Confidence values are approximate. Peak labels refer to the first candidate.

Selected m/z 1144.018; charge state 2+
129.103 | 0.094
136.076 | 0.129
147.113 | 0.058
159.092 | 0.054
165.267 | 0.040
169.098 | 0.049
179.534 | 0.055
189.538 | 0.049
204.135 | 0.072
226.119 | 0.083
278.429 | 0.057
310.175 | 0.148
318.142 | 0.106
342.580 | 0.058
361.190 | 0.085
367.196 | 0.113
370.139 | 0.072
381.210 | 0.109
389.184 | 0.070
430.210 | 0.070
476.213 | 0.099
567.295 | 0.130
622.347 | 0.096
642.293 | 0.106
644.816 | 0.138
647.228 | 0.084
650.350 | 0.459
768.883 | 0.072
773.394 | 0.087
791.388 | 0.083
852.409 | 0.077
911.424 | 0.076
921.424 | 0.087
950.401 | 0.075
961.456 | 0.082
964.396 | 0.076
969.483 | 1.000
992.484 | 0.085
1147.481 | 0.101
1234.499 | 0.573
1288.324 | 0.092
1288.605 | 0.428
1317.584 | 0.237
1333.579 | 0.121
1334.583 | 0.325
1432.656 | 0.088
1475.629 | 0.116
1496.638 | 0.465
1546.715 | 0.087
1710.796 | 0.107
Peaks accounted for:
| m/z | ion |
|---|---|
| 147.113 | y1+ +K |
| 310.175 | y2+ +Y |
| 381.210 | y3+ +A |
| 567.295 | y4+ +W |
| 1147.481 | y10+ |
| 1234.499 | y11+ +S |
| 1333.579 | y12+ +V |
| 1496.638 | y13+ +Y |
| 1710.796 | y15+ +TL |
| 318.142 | b3+ +YGP |
| 389.184 | b4+ +A |
| 476.213 | b5+ +S |
| 791.388 | b8+ +TTL |
| 129.103 | y1-H2O+ |
| 773.394 | b8-H2O+ |
| 361.190 | a4+ |
| 226.119 | internal-GPA |
| 136.076 | immonium Y |
| 159.092 | immonium W |
Proposed peptide: YGPASTTLYVSSGSSM(ox)DWAYK [0.99]
Calculated monoisotopic mass: 2286.0151 Da | Explained intensity: 37% | Observed mass: 2286.021 Da | Order taken from the database: Y1-P3, T7-L8, S12-D17

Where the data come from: Sample origin: Homo sapiens. The peptides come from proteins digested with trypsin. Dissociation method: HCD.